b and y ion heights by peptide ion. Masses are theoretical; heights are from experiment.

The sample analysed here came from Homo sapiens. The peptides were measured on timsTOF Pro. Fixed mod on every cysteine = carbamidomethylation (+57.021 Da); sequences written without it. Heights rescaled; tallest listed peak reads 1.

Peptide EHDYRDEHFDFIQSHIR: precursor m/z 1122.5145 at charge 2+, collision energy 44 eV
288.20	1.00 "y2",
701.30	0.42 "b5",
753.44	0.37 "y6",
900.51	0.14 "y7",
945.37	0.71 "b7",
1015.53	0.93 "y8",
1344.52	0.63 "b10"

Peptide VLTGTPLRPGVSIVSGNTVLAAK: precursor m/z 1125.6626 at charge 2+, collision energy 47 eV
289.19	0.78 "y3",
402.27	0.74 "y4",
472.28	0.55 "b5",
501.34	0.47 "y5",
773.45	0.12 "y8",
838.51	0.49 "b8",
1390.84	1.00 "b14"

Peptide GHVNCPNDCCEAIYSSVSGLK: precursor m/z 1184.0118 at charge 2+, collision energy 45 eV
294.16	0.43 "b3",
408.20	0.43 "b4",
503.32	1.00 "y5",
568.23	0.10 "b5",
590.35	0.49 "y6",
677.38	0.27 "y7",
779.33	0.43 "b7",
840.45	0.45 "y8",
894.35	0.50 "b8",
1024.57	0.49 "y10",
1153.61	0.99 "y11",
1527.58	0.09 "b13"

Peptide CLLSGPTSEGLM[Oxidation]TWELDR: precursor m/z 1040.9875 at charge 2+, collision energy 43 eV
274.12	0.78 "b2",
387.21	0.62 "b3",
403.23	0.82 "y3",
474.24	0.74 "b4",
531.26	0.52 "b5",
532.27	0.46 "y4",
718.35	0.45 "y5",
729.36	0.45 "b7",
816.39	0.79 "b8",
819.40	1.00 "y6",
945.43	0.61 "b9",
966.43	0.39 "y7",
1079.52	0.32 "y8",
1136.54	0.78 "y9",
1265.58	0.55 "y10",
1352.62	0.60 "y11",
1363.62	0.12 "b13"

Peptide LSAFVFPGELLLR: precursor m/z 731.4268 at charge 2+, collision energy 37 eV
201.12	0.17 "b2",
272.16	0.25 "b3",
401.29	0.17 "y3",
419.23	0.15 "b4",
514.37	0.15 "y4",
518.30	0.15 "b5",
665.37	0.18 "b6",
700.44	0.23 "y6",
797.49	1.00 "y7",
944.56	0.74 "y8",
1043.62	0.30 "y9",
1174.65	0.03 "b11",
1190.69	0.14 "y10",
1261.73	0.03 "y11",
1348.76	0.04 "y12"